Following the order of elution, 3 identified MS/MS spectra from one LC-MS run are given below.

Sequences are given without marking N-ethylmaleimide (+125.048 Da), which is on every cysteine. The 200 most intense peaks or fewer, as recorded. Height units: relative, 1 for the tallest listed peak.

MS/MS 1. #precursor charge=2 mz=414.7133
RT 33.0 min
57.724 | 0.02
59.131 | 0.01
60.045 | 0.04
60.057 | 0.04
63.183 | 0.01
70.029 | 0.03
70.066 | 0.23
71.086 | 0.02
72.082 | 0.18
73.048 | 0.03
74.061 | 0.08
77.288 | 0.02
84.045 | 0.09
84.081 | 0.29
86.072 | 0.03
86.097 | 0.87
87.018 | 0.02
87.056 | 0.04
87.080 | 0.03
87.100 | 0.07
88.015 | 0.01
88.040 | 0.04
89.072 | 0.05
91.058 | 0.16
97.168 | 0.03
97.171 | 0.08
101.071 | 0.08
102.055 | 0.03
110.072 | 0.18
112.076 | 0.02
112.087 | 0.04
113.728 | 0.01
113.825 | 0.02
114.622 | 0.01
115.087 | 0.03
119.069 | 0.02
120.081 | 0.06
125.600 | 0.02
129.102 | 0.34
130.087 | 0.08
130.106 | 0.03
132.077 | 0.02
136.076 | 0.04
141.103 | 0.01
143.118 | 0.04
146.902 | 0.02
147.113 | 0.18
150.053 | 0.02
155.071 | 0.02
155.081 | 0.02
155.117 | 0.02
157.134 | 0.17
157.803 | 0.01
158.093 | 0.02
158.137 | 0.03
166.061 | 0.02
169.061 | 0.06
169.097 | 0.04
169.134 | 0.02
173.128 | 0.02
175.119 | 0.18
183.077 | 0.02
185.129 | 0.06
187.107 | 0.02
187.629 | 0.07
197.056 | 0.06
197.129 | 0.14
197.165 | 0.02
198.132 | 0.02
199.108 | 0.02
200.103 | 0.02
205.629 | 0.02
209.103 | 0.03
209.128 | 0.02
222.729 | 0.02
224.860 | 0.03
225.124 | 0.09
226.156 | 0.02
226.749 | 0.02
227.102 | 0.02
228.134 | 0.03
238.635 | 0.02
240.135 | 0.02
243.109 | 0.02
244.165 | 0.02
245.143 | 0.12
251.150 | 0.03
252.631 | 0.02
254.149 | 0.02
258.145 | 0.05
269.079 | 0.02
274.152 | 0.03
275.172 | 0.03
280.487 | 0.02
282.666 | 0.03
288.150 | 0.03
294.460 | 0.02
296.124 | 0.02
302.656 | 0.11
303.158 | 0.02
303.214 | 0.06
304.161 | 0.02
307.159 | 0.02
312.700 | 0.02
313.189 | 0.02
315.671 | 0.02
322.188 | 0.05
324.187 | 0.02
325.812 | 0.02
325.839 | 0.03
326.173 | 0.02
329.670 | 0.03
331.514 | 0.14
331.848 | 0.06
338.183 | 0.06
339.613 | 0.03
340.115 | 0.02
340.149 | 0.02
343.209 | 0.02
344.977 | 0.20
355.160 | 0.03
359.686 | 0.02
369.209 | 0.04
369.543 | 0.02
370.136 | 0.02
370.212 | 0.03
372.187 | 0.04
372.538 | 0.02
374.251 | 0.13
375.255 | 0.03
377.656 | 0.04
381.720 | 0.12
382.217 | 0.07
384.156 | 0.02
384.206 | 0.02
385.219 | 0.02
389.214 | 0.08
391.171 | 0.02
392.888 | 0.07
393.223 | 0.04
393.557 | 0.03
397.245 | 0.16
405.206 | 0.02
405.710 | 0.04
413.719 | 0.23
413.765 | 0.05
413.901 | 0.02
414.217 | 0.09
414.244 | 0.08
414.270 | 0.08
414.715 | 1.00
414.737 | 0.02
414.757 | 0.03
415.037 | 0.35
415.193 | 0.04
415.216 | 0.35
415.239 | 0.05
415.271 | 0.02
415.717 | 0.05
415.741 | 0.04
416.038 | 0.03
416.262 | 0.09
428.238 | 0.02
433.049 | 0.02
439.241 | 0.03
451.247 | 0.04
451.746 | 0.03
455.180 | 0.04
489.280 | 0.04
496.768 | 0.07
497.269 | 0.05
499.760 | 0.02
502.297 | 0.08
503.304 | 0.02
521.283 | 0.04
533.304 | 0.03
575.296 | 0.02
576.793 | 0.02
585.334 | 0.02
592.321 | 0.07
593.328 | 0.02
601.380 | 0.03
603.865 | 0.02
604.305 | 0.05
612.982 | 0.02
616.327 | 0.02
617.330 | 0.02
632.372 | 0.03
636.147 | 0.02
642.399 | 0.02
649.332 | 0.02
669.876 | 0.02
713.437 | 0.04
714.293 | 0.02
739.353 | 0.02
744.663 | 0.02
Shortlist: {"[-17.0265]-QLDDAKR": "99%"}
Mass error: -2.0 ppm
Labelled peaks: 175.119 is y1; 303.214 is y2; 374.251 is y3; 489.280 is y4; 245.143 is y4 2+; 604.305 is y5; 302.656 is y5 2+; 225.124 is b2; 340.149 is b3; 455.180 is b4; 158.093 is y1-NH3; 84.045 is a1; 197.129 is a2; 405.710 is parent-H2O 2+; 414.715 is parent 2+; 84.081 is immonium K-NH3; 86.097 is immonium L/I; 88.040 is immonium D; 101.071 is immonium Q; 112.087 is immonium R-NH3; 198.132 is a2 isotope; 303.158 is y5 2+ isotope; 375.255 is y3 isotope
Probable second peptide in the scan: ALHAQAM[+15.9949]INQK (3+, m/z 414.22): 147.113 is y1; 185.129 is b2; 275.172 is y2; 322.188 is b3; 389.214 is y3; 393.223 is b4; 502.297 is y4; 521.283 is b5; 592.321 is b6; 649.332 is y5; 739.353 is b7

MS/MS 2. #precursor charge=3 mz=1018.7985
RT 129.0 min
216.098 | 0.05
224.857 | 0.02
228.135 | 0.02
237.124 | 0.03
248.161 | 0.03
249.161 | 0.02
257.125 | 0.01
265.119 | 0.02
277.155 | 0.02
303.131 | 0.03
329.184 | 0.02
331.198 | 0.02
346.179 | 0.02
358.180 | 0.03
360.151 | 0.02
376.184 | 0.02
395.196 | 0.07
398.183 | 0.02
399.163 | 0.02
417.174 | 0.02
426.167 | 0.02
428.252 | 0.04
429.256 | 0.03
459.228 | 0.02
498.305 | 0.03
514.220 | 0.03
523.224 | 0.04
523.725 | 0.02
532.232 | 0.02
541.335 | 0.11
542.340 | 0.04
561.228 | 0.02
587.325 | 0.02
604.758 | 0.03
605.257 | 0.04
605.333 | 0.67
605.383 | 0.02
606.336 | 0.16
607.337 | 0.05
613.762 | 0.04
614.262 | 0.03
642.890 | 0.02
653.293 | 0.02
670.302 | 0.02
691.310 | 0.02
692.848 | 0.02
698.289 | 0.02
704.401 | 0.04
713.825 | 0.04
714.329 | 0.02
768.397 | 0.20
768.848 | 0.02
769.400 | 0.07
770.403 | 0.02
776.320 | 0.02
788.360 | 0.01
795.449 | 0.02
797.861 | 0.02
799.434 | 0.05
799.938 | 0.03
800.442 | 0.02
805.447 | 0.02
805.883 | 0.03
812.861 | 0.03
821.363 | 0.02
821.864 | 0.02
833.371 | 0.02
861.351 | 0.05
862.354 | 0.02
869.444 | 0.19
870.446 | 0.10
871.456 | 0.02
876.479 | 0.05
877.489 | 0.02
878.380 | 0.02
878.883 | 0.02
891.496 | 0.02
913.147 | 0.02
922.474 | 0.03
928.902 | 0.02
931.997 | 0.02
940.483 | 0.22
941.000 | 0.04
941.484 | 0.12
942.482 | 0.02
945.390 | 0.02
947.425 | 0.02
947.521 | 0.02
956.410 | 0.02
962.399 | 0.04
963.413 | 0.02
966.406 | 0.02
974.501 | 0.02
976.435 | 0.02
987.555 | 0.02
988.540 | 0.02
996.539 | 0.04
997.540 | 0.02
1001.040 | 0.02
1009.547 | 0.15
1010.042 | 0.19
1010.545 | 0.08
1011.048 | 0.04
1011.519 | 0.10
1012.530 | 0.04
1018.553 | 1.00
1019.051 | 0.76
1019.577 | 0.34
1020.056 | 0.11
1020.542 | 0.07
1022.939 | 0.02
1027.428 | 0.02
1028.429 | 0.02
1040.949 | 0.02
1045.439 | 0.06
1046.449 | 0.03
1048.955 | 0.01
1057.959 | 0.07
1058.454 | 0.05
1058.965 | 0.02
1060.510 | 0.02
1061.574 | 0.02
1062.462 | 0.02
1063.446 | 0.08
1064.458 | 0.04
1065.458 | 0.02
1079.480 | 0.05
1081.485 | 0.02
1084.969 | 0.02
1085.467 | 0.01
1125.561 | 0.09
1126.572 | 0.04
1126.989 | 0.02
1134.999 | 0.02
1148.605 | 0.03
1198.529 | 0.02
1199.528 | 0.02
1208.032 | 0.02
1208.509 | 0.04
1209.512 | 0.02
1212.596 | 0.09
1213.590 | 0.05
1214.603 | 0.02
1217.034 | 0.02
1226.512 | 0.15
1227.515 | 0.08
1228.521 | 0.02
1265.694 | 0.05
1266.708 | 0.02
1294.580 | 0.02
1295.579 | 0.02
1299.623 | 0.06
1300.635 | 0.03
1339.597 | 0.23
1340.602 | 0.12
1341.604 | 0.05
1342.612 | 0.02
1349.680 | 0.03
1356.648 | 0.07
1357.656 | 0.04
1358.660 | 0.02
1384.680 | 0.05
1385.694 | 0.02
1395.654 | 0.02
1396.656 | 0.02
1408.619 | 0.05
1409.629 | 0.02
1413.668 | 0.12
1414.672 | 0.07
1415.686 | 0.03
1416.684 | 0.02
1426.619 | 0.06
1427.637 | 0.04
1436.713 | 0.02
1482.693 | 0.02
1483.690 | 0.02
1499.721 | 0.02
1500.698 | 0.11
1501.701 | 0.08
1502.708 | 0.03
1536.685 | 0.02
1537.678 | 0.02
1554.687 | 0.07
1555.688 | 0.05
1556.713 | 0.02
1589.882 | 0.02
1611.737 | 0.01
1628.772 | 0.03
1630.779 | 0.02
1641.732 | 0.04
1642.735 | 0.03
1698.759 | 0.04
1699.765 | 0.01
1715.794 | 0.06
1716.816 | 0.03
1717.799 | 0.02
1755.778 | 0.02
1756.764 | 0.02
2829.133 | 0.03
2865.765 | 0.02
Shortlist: {"YPHENGYTTYLSQSGGSSNAATYPLM[+15.9949]TK": "99%"}
Mass error: +0.8 ppm
Labelled peaks: 248.161 is y2; 395.196 is y3; 605.333 is y5; 768.397 is y6; 869.444 is y7; 940.483 is y8; 1011.519 is y9; 1125.561 is y10; 1212.596 is y11; 1299.623 is y12; 1356.648 is y13; 1413.668 is y14; 1500.698 is y15; 1628.772 is y16; 1715.794 is y17; 398.183 is b3; 698.289 is b6; 861.351 is b7; 962.399 is b8; 1063.446 is b9; 532.232 is b9 2+; 1226.512 is b10; 613.762 is b10 2+; 1339.597 is b11; 670.302 is b11 2+; 1426.619 is b12; 713.825 is b12 2+; 1554.687 is b13; 1641.732 is b14; 821.363 is b14 2+; 878.380 is b16 2+; 1057.959 is b20 2+; 331.198 is y3-CH4SO; 541.335 is y5-CH4SO; 587.325 is y5-H2O; 704.401 is y6-CH4SO; 805.447 is y7-CH4SO; 876.479 is y8-CH4SO; 922.474 is y8-H2O; 947.521 is y9-CH4SO; 1395.654 is y14-H2O; 1482.693 is y15-H2O; 1611.737 is y16-NH3; 805.883 is y16-H2O 2+; 1045.439 is b9-H2O; 523.224 is b9-H2O 2+; 1208.509 is b10-H2O; 604.758 is b10-H2O 2+; 1408.619 is b12-H2O; 1536.685 is b13-H2O; 768.848 is b13-H2O 2+; 956.410 is b18-H2O 2+; 1048.955 is b20-H2O 2+; 1084.969 is b21-NH3 2+; 1134.999 is b22-H2O 2+; 216.098 is SQ internal; 237.124 is YT-CO internal; 249.161 is YL-CO internal; 257.125 is NAA internal; 265.119 is YT internal; 277.155 is YL internal; 303.131 is SQS internal; 329.184 is LSQ internal; 358.180 is PLM[+15.9949] internal; 360.151 is SQSG internal; 459.228 is PLM[+15.9949]T internal; 523.725 is b9-H2O 2+ isotope; 542.340 is y5-CH4SO isotope; 606.336 is y5 isotope; 607.337 is y5 2nd isotope; 614.262 is b10 2+ isotope; 714.329 is b12 2+ isotope; 769.400 is y6 isotope; 770.403 is y6 2nd isotope; 821.864 is b14 2+ isotope; 862.354 is b7 isotope; 870.446 is y7 isotope; 871.456 is y7 2nd isotope; 877.489 is y8-CH4SO isotope; 878.883 is b16 2+ isotope; 941.484 is y8 isotope; 942.482 is y8 2nd isotope; 1012.530 is y9 isotope; 1046.449 is b9-H2O isotope; 1058.454 is b20 2+ isotope; 1058.965 is b20 2+ 2nd isotope; 1064.458 is b9 isotope; 1065.458 is b9 2nd isotope; 1085.467 is b21-NH3 2+ isotope; 1126.572 is y10 isotope; 1209.512 is b10-H2O isotope; 1213.590 is y11 isotope; 1214.603 is y11 2nd isotope; 1227.515 is b10 isotope; 1228.521 is b10 2nd isotope; 1300.635 is y12 isotope; 1340.602 is b11 isotope; 1341.604 is b11 2nd isotope; 1342.612 is b11 3rd isotope; 1357.656 is y13 isotope; 1358.660 is y13 2nd isotope; 1396.656 is y14-H2O isotope; 1409.629 is b12-H2O isotope; 1414.672 is y14 isotope; 1415.686 is y14 2nd isotope; 1416.684 is y14 3rd isotope; 1483.690 is y15-H2O isotope; 1501.701 is y15 isotope; 1502.708 is y15 2nd isotope; 1537.678 is b13-H2O isotope; 1555.688 is b13 isotope; 1642.735 is b14 isotope

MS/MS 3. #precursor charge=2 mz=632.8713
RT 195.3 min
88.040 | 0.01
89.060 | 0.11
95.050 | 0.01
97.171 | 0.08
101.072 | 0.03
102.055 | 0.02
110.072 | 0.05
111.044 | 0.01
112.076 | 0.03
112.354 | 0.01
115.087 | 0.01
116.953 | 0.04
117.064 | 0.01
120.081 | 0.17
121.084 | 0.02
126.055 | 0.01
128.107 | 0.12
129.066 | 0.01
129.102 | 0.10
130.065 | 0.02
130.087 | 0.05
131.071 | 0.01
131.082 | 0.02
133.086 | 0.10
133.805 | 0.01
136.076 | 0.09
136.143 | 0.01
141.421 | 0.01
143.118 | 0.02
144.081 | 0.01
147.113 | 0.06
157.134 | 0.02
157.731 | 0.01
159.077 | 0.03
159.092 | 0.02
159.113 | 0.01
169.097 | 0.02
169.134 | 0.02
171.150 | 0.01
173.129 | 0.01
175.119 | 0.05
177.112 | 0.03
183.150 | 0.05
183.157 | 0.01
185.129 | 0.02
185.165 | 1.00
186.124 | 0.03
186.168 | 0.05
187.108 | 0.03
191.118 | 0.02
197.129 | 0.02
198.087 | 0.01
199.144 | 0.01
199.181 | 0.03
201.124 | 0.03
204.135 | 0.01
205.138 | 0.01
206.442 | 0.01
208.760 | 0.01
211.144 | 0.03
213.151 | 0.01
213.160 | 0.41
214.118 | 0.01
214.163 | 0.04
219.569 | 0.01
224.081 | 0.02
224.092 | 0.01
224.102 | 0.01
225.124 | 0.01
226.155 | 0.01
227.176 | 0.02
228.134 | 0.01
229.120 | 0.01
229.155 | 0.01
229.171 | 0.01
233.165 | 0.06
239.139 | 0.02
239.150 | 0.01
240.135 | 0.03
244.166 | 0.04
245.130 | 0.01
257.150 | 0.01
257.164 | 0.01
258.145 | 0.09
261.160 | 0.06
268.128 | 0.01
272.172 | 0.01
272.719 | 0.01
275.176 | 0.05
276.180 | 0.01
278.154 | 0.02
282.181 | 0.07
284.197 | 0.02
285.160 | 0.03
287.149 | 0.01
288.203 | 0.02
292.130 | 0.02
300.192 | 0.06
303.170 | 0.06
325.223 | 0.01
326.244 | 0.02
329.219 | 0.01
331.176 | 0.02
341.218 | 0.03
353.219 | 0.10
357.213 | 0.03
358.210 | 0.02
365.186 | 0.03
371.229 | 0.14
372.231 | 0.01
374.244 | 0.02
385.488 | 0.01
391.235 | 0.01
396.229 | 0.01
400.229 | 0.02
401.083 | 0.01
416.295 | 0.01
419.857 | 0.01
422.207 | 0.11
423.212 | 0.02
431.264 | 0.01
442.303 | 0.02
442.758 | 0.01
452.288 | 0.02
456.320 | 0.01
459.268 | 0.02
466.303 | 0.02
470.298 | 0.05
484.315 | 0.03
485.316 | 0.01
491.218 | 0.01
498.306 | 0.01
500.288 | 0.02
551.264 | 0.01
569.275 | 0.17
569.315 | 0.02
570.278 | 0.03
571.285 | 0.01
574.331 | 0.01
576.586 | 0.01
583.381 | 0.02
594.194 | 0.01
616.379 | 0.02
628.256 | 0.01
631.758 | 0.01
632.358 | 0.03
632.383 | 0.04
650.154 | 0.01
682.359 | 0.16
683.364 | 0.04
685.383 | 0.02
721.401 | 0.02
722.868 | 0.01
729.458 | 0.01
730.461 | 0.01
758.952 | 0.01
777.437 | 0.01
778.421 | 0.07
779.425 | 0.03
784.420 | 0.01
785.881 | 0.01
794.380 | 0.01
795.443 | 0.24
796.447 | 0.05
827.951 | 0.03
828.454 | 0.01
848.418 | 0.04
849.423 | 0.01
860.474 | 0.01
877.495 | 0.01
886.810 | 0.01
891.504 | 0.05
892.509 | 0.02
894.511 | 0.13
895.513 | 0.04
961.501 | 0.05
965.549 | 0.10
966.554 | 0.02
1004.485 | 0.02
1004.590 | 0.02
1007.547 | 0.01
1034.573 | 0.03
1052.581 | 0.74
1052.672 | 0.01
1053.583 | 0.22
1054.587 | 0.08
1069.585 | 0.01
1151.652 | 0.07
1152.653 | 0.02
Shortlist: {"IVSAVLLFGSMK": "99%"}
Mass error: +1.6 ppm
Labelled peaks: 147.113 is y1; 278.154 is y2; 365.186 is y3; 422.207 is y4; 569.275 is y5; 682.359 is y6; 795.443 is y7; 894.511 is y8; 965.549 is y9; 1052.581 is y10; 1151.652 is y11; 213.160 is b2; 300.192 is b3; 371.229 is b4; 470.298 is b5; 583.381 is b6; 129.102 is y1-H2O; 130.087 is y1-NH3; 551.264 is y5-H2O; 777.437 is y7-H2O; 778.421 is y7-NH3; 1034.573 is y10-H2O; 282.181 is b3-H2O; 353.219 is b4-H2O; 452.288 is b5-H2O; 185.165 is a2; 442.303 is a5; 131.082 is SA-CO internal; 159.077 is SA internal; 159.113 is VS-CO internal; 169.097 is VS-H2O internal; 187.108 is VS internal; 199.181 is LL-CO internal; 227.176 is LL internal; 240.135 is VSA-H2O internal; 258.145 is VSA internal; 284.197 is AVL internal; 292.130 is FGS internal; 326.244 is VLL internal; 357.213 is VSAV internal; 431.264 is LLFG internal; 120.081 is immonium F; 121.084 is immonium F isotope; 186.168 is a2 isotope; 214.163 is b2 isotope; 372.231 is b4 isotope; 423.212 is y4 isotope; 570.278 is y5 isotope; 571.285 is y5 2nd isotope; 683.364 is y6 isotope; 779.425 is y7-NH3 isotope; 796.447 is y7 isotope; 895.513 is y8 isotope; 966.554 is y9 isotope; 1053.583 is y10 isotope; 1054.587 is y10 2nd isotope; 1152.653 is y11 isotope
Probable second peptide in the scan: FIIIGFGQTLR (2+, m/z 632.87): 175.119 is y1; 261.160 is b2; 288.203 is y2; 374.244 is b3; 574.331 is y5; 721.401 is y6; 891.504 is y8; 1004.590 is y9

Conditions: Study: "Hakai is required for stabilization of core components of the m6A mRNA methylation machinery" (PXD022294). Biological source: Drosophila melanogaster. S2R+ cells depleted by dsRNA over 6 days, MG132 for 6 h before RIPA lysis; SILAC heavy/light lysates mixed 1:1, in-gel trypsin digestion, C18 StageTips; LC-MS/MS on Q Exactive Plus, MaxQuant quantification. Recorded for this sample: strain: S2R+; material: cells; genotype: control knockdown (lacZ dsRNA). enzyme=trypsin. The spectra come from Q Exactive Plus, and fragmentation was by HCD.